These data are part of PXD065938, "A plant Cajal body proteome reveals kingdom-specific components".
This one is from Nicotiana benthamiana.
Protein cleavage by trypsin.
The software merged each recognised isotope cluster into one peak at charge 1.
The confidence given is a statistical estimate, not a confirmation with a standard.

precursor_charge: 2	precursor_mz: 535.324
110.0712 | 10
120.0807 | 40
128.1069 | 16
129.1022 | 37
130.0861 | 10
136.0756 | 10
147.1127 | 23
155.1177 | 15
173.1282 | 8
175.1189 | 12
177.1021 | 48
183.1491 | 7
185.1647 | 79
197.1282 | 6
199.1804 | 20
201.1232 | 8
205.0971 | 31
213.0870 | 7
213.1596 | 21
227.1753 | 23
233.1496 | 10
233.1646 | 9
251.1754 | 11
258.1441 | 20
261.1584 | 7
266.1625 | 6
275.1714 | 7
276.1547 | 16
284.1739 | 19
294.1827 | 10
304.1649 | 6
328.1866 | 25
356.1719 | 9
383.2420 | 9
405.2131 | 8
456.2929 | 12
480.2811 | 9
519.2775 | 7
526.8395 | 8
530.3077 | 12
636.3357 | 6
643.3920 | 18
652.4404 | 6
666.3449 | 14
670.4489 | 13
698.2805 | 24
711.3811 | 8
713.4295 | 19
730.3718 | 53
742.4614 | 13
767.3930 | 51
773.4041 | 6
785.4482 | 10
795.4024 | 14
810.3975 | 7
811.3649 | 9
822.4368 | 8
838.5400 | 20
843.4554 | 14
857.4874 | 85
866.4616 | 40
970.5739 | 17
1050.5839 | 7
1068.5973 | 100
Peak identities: 110.0712 imm(H), 120.0807 imm(F), 129.1022 y1-H2O, 130.0861 y1-NH3, 147.1127 y1, 185.1647 a2, 213.1596 b2, 266.1625 y2-H2O, 284.1739 y2, 328.1866 b3, 383.2420 y3, 530.3077 y4, 643.3920 y5, 742.4614 y6, 857.4874 y7, 970.5739 y8
Putative peptide: VIDVLFVHK - firm
Chemical formula: C52H84N12O12; Explained intensity: 35%; Backbone bonds with an ion: 8 of 8